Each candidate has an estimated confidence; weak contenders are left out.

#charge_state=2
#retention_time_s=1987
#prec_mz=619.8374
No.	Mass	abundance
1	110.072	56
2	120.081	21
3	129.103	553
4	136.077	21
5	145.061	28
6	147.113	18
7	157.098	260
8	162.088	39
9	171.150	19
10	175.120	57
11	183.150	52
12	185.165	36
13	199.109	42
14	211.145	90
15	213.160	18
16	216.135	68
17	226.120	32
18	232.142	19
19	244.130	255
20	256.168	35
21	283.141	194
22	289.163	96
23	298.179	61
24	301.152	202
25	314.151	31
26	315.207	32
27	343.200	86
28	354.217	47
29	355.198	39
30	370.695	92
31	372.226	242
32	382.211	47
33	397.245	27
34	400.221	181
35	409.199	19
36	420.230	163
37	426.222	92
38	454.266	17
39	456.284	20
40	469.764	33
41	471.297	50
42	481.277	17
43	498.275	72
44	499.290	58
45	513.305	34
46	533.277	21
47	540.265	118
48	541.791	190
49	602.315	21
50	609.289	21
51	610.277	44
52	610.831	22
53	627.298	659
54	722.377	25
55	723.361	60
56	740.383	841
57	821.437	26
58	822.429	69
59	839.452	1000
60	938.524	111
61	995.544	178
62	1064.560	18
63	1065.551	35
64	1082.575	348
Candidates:
1) GVSGVVLSNHGGR, confident, 99%
Mods: none
Elemental formula: C51H87N19O17
Monoisotopic mass: 1237.6527 Da
Mass error: +6.1 ppm
Explained intensity: 92%
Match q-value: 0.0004
From protein: L-lactate dehydrogenase (cytochrome) (CYB2, P00175)
Location: 444-456
Neutral mass: 1237.660 Da
Cleavage: one end was not made by the enzyme
Fragment annotation:
mz,ion
175.120,y1
232.142,y2
289.163,y3
426.222,y4
540.265,y5
627.298,y6
314.151,y6²⁺
740.383,y7
370.695,y7²⁺
839.452,y8
420.230,y8²⁺
938.524,y9
469.764,y9²⁺
995.544,y10
498.275,y10²⁺
1082.575,y11
541.791,y11²⁺
157.098,b2
244.130,b3
301.152,b4
400.221,b5
499.290,b6
1064.560,b12
409.199,y4-NH3
609.289,y6-H2O
610.277,y6-NH3
722.377,y7-H2O
723.361,y7-NH3
821.437,y8-H2O
822.429,y8-NH3
1065.551,y11-NH3
533.277,y11-NH3²⁺
226.120,b3-H2O
283.141,b4-H2O
382.211,b5-H2O
481.277,b6-H2O
129.103,a2
216.135,a3
372.226,a5
471.297,a6
610.831,p-H2O²⁺
145.061,internal SG
185.165,internal VL-CO
213.160,internal VL
256.168,internal GVV
343.200,internal VSGV
110.072,imm. H

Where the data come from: Taxon: Saccharomyces cerevisiae. Sample conditions: material: mitochondria; genotype: fmp40 deletion; method: Orbitrap Exploris 480, DDA positive mode. For digestion, trypsin was used. The spectra were recorded with HCD fragmentation.